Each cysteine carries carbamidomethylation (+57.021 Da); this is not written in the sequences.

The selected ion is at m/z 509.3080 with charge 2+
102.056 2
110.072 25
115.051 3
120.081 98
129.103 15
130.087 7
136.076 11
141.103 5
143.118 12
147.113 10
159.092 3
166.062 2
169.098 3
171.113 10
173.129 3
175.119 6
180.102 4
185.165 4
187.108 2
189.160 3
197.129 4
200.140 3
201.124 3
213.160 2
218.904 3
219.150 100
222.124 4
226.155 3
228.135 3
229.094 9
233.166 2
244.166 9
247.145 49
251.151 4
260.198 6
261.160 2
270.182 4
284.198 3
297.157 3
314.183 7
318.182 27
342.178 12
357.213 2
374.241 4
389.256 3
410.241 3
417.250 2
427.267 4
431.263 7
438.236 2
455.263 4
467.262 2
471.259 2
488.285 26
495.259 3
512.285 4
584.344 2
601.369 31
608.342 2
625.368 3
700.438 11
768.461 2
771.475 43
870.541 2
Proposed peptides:
- FVAVLGGNIK (0.99)
Modifications: none
Elemental formula: C48H80N12O12
Monoisotopic mass: 1016.6019 Da
Error: -0.4 ppm
Cleavages seen: 9 of 9
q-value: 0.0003
Stretches of unproven order: none
Interpreted peaks: y(1) = 147.113, y(2) = 260.198, y(3) = 374.241, y(4) = 431.263, y(5) = 488.285, y(6) = 601.369, y(7) = 700.438, y(8) = 771.475, y(9) = 870.541, b(2) = 247.145, b(3) = 318.182, b(4) = 417.250, y(1)-H2O = 129.103, y(1)-NH3 = 130.087, y(3)-NH3 = 357.213, y(5)-NH3 = 471.259, y(6)-NH3 = 584.344, a(2) = 219.150, a(4) = 389.256, int. GG = 115.051, int. VA-CO = 143.118, int. VA = 171.113, int. VL-CO = 185.165, int. NI-CO = 200.140, int. VL = 213.160, int. NI = 228.135, int. GGN = 229.094, int. VAV = 270.182, int. AVL = 284.198, int. LGGN = 342.178, immonium F = 120.081

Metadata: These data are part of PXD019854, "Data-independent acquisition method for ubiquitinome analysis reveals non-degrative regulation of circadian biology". The sample derives from Homo sapiens. Sample details: strain: U2OS; material: cells; treatment: MG132 (proteasome inhibitor); dose: 10 µM; time: 4 h; medium: DMEM with 10% fetal bovine serum; extract: diGly (K-ε-GG) antibody enrichment; fraction: pool P2. The protease here was trypsin. Spectra were acquired by HCD fragmentation; the instrument was Q Exactive.